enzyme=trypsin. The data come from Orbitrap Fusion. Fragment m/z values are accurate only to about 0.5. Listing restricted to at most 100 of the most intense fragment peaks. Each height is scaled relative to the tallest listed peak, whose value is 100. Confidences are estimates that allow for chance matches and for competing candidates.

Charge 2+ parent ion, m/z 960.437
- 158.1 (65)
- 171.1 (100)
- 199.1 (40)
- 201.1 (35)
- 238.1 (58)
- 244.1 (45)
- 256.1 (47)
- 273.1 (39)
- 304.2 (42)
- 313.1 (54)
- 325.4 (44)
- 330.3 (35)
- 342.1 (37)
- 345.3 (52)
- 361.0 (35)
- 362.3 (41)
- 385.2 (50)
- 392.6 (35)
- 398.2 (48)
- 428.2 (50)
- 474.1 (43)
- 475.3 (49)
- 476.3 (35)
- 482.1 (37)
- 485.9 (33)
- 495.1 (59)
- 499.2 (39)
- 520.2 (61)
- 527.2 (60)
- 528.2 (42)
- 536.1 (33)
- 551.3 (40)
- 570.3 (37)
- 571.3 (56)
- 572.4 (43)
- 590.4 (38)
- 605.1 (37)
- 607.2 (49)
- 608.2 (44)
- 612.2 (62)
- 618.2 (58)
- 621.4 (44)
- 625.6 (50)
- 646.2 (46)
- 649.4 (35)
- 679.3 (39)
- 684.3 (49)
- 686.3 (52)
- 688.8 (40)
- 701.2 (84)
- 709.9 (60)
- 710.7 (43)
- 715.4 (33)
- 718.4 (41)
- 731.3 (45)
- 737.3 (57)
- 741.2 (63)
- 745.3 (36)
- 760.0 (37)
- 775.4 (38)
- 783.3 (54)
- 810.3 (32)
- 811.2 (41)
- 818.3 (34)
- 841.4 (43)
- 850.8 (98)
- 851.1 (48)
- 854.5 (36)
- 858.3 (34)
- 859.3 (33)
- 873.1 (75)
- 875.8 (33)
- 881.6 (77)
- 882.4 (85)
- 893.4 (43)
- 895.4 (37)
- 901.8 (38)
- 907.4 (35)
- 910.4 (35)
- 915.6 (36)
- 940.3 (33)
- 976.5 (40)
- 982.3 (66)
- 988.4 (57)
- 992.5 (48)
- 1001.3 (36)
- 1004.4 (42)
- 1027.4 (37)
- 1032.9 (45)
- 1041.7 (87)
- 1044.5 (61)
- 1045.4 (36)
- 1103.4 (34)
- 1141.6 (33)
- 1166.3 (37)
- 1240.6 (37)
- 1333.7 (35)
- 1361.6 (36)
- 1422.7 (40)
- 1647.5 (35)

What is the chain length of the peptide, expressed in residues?
Residues: 16.

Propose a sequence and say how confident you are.
TPGENFTEYYQDLQSK
Posterior probability: 0.99
Could also be: none in contention

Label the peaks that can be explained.
171.1 [a2+], 199.1 [b2+], 238.1 [b3-H2O+], 256.1 [b3+], 362.3 [y3+], 385.2 [b4+], 475.3 [y4+], 499.2 [b5+], 590.4 [y5+], 646.2 [b6+], 718.4 [y6+], 881.6 [y7+], 1044.5 [y8+], 1045.4 [y8+ iso1]

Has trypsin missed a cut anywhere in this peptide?
None.

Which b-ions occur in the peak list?
b2, b3, b4, b5 and b6.